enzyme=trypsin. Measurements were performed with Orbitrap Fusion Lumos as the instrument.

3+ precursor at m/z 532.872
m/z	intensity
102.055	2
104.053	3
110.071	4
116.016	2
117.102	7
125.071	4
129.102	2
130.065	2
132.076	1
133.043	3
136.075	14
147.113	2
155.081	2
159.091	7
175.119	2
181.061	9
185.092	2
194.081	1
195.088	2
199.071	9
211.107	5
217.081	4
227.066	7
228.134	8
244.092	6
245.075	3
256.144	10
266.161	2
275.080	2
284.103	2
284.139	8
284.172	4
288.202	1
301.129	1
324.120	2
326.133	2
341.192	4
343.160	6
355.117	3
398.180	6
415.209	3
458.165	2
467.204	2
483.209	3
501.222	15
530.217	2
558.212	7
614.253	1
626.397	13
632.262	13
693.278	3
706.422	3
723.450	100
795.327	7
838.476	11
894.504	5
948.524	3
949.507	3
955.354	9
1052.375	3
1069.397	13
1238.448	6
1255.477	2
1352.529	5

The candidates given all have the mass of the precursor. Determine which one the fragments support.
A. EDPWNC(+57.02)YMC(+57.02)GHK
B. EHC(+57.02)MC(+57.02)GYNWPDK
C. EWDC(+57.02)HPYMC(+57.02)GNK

EDPWNC(+57.02)YMC(+57.02)GHK, choice A. Match counts for b and y ions: 11 for A, 1 for B and 1 for C.

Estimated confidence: high
Ion assignments: 102.055: a1 | 104.053: imm(M) | 110.071: imm(H) | 129.102: y1-H2O | 133.043: imm(C(cam)) | 136.075: imm(Y) | 147.113: y1 | 159.091: imm(W) | 217.081: a2 | 227.066: b2-H2O | 245.075: b2 | 266.161: y2-H2O | 284.172: y2 | 324.120: b3-H2O | 341.192: y3 | 355.117: int. C(+57.02)GH | 398.180: int. PWN | 483.209: y4-H2O | 501.222: y4 | 558.212: int. PWNC(+57.02) | 632.262: y5 | 795.327: y6 | 955.354: y7 | 1052.375: y8-NH3 | 1069.397: y8 | 1238.448: y9-NH3 | 1255.477: y9 | 1352.529: y10
Probable co-eluting peptide: VQDPPLQLR/2 at m/z 533.31, with 175.119: y1 | 228.134: b2 | 288.202: y2 | 343.160: b3 | 626.397: y5 | 723.450: y6 | 838.476: y7